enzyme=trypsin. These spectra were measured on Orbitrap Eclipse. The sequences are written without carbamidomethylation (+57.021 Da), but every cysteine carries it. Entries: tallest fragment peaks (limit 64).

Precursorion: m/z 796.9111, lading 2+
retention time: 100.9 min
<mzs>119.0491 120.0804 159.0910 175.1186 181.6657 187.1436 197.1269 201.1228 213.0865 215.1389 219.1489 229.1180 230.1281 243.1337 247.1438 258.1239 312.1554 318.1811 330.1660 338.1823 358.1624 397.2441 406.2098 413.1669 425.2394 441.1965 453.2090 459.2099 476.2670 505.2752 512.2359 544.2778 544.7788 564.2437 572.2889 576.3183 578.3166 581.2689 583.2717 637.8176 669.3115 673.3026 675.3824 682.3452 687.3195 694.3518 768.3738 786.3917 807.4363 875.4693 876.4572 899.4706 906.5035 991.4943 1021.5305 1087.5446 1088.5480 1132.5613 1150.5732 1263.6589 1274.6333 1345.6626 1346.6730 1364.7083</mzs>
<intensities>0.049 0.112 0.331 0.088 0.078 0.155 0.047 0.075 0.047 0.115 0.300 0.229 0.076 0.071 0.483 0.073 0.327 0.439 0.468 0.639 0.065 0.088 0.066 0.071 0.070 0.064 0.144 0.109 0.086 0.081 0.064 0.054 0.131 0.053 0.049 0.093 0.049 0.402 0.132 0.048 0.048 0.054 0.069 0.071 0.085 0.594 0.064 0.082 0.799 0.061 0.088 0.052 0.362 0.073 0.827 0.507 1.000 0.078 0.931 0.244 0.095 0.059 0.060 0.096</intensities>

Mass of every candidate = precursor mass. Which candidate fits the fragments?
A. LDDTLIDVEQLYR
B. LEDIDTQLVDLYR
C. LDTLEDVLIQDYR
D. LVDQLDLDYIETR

C, that is, LDTLEDVLIQDYR. b and y ions matched: 6 for A, 6 for B, 17 for C and 1 for D.

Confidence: confident, 99%
Marked peaks:
mz,ion
1150.5732,y9
1021.5305,y8
807.4363,y6
338.1823,y2
694.3518,y5
330.1660,b3
581.2689,y4
906.5035,y7
312.1554,b3-H2O
1263.6589,y10
229.1180,b2
187.1436,internal TL-CO
453.2090,y3
215.1389,internal TL
459.2099,internal DTLE
1364.7083,y11
175.1186,y1
687.3195,b6
786.3917,b7
1132.5613,y9-H2O
201.1228,a2
243.1337,internal LE
425.2394,b4-H2O
358.1624,internal LED
768.3738,b7-H2O
564.2437,y4-NH3
899.4706,b8
572.2889,b5
669.3115,b6-H2O
197.1269,internal TL-H2O
Probably co-isolated: VFAWPDAEVAVMGAK, charge 2, m/z 795.90; its peaks: b2 247.1438, b3 318.1811, y4 406.2098, y6 576.3183, y7 675.3824, y9 875.4693, y11 1087.5446